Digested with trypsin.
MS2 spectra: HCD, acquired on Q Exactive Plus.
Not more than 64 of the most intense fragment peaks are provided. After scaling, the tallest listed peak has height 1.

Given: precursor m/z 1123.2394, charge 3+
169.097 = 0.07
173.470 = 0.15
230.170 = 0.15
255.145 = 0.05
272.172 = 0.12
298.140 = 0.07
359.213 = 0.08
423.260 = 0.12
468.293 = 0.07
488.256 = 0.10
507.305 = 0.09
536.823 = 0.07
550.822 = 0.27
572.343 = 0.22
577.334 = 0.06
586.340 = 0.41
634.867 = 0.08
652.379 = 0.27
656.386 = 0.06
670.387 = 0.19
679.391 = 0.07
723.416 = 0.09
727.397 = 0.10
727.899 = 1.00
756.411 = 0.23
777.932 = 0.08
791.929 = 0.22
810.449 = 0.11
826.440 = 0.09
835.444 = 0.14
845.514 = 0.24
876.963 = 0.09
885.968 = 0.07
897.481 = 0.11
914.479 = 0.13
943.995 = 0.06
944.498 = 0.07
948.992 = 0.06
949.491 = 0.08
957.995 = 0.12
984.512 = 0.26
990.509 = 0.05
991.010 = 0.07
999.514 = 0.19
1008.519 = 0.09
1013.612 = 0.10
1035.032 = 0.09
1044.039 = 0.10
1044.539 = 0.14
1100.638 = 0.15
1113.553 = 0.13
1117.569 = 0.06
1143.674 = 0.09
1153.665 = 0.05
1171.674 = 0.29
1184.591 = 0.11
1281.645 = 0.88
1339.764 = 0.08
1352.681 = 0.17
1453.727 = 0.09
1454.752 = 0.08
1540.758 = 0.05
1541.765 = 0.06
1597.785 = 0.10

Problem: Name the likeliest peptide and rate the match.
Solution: (tmt)-EEK(tmt)PASAPAN(deam)GASTGSTAPAESSSAPSPVPR 98%

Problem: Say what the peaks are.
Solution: int PA (169.097) | cleaved tag (230.170) | y2-NH3 (255.145) | y2 (272.172) | int PAE (298.140) | b1 (359.213) | b3 2+ (423.260) | y4 (468.293) | b2 (488.256) | b5 2+ (507.305) | b6 2+ (550.822) | b7-H2O 2+ (577.334) | b7 2+ (586.340) | b8 2+ (634.867) | y6 (652.379) | b9 2+ (670.387) | y7 (723.416) | b10 2+ (727.899) | b11 2+ (756.411) | b12 2+ (791.929) | y8 (810.449) | b13-H2O 2+ (826.440) | b13 2+ (835.444) | b3 (845.514) | b14-H2O 2+ (876.963) | b14 2+ (885.968) | y9 (897.481) | b15 2+ (914.479) | b16-H2O 2+ (948.992) | b16-H2O 2+ 13C (949.491) | b16 2+ (957.995) | y10 (984.512) | b17-H2O 2+ (999.514) | b17 2+ (1008.519) | b5 (1013.612) | b18-H2O 2+ (1035.032) | b18 2+ (1044.039) | b18 2+ 13C (1044.539) | b6 (1100.638) | y11 (1113.553) | prec-NH3 3+ (1117.569) | a7 (1143.674) | b7-H2O (1153.665) | b7 (1171.674) | y12 (1184.591) | y13 (1281.645) | b9 (1339.764) | y14 (1352.681) | y15 (1453.727) | y16 (1540.758) | y16 13C (1541.765) | y17 (1597.785)

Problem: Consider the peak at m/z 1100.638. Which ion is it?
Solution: m/z 1100.638 represents b6, namely the first 6 residues (EEKPAS), charge 1+.